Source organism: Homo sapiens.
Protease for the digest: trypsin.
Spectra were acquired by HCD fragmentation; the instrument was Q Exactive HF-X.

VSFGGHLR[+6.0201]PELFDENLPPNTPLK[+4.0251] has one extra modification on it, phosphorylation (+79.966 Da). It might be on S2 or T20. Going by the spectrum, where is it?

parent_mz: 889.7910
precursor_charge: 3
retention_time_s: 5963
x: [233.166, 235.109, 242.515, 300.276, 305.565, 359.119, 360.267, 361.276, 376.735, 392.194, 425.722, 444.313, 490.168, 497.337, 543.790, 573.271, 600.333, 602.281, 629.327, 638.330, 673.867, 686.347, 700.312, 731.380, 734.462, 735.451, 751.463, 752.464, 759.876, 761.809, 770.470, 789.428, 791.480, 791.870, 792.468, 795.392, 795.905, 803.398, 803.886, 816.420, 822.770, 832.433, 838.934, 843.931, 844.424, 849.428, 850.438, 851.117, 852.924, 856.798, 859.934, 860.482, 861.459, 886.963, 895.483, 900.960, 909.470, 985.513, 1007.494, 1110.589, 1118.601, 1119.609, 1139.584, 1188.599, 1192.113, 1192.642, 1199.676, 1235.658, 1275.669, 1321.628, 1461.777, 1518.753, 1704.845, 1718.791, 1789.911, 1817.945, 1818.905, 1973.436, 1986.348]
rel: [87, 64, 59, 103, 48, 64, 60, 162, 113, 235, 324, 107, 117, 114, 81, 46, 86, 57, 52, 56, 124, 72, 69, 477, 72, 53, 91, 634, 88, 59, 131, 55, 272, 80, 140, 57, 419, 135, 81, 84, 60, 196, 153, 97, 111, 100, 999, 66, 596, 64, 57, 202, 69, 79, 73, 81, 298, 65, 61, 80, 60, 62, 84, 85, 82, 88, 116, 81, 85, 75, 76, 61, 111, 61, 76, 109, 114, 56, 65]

Answer: T20 (VSFGGHLR[+6.0201]PELFDENLPPNT[+79.9663]PLK[+4.0251]). What is seen for b13^2 at 731.380, y7 at 850.438 and b15^2 at 852.924 fits T20 and does not fit S2.

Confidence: 99%
Peak identities: {"235.109": "int(SF)", "359.119": "int(DEN)", "361.276": "y3", "376.735": "y7-H3PO4^2", "425.722": "y7^2", "444.313": "y4-H3PO4", "490.168": "int(PPNT[+79.9663])", "543.790": "b10^2", "600.333": "b11^2", "602.281": "int(PELFD)", "638.330": "y5-H2O", "673.867": "b12^2", "700.312": "int(PPNT[+79.9663]PL)", "731.380": "b13^2", "752.464": "y7-H3PO4", "795.905": "b14^2", "832.433": "y7-H2O", "843.931": "b15-H2O^2", "844.424": "b15-NH3^2", "850.438": "y7", "852.924": "b15^2", "860.482": "b8", "900.960": "b16-NH3^2", "909.470": "b16^2", "985.513": "y16^2", "1110.589": "y18^2", "1118.601": "y20-H3PO4^2", "1188.599": "y10-H2O", "1199.676": "b11", "1235.658": "y22-H3PO4^2", "1321.628": "y11", "1461.777": "b13", "1704.845": "b15", "1817.945": "b16"}